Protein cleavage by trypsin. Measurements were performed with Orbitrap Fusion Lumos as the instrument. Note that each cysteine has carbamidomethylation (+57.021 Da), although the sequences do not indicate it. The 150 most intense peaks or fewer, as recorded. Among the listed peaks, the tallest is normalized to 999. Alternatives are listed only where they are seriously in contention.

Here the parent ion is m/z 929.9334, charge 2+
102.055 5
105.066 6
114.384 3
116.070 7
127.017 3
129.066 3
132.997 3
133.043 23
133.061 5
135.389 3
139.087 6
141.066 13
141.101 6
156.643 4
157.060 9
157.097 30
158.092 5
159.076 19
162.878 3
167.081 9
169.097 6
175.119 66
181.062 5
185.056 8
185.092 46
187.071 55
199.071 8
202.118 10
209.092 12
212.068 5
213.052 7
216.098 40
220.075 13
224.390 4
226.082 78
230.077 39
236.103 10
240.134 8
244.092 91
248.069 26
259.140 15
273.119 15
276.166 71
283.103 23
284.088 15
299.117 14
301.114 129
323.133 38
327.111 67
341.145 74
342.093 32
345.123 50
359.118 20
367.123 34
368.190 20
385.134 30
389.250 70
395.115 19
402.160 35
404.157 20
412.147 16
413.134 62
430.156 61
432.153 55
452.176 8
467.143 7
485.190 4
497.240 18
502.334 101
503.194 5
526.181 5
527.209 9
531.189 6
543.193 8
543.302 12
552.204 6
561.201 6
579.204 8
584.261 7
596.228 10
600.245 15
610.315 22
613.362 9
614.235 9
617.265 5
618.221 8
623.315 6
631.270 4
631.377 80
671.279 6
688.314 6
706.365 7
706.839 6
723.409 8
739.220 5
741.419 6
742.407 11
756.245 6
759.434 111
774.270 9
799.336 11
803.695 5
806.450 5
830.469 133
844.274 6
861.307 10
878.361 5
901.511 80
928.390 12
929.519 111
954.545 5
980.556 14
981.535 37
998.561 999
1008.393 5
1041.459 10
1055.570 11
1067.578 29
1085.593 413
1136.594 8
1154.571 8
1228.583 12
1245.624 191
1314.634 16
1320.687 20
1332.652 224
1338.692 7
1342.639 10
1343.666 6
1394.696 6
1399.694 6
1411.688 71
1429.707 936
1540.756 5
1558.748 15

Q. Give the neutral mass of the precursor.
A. Result 1857.852 Da; calc: (m/z − 1.00728) × 2.

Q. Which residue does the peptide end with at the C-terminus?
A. It is arginine (R).

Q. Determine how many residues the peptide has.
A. Number of residues: 17.

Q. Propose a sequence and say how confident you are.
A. ADNEPSCSPAAQELLTR - 0.99

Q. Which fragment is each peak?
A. immonium E at 102.055; immonium C(cam) at 133.043; int. PA-CO at 141.101; int. PS-CO at 157.097; y1-NH3 at 158.092; a2 at 159.076; int. PS-H2O at 167.081; int. PA at 169.097; y1 at 175.119; int. PS at 185.092; b2 at 187.071; int. NE-CO at 216.098; int. SC-CO at 220.075; int. NE-H2O at 226.082; int. DN at 230.077; int. PAA at 240.134; int. NE at 244.092; int. SC at 248.069; y2-NH3 at 259.140; a3 at 273.119; y2 at 276.166; b3-H2O at 283.103; b3-NH3 at 284.088; b3 at 301.114; int. NEP-H2O at 323.133; int. PSC-H2O at 327.111; int. NEP at 341.145; int. PSC at 345.123; int. DNE at 359.118; int. PAAQ at 368.190; y3 at 389.250; a4 at 402.160; b4-H2O at 412.147; b4-NH3 at 413.134; b4 at 430.156; int. PSCS at 432.153; y4 at 502.334; b5 at 527.209; y10++ at 543.302; b6-H2O at 596.228; int. PSCSPA at 600.245; int. PAAQEL at 610.315; y5-H2O at 613.362; b6 at 614.235; y11++ at 623.315; y5 at 631.377; y13-NH3++ at 706.839; y6-H2O at 741.419; y6-NH3 at 742.407; y6 at 759.434; b7 at 774.270; y7 at 830.469; b8-NH3 at 844.274; b8 at 861.307; y8 at 901.511; y9-H2O at 980.556; y9-NH3 at 981.535; y9 at 998.561; y10-H2O at 1067.578; y10 at 1085.593; y11 at 1245.624; y12-H2O at 1314.634; y12 at 1332.652; y13-H2O at 1411.688; y13 at 1429.707; y14 at 1558.748

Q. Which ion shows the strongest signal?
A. m/z 998.561 is labelled y9, which refers to the last 9 residues (PAAQELLTR), charge 1+.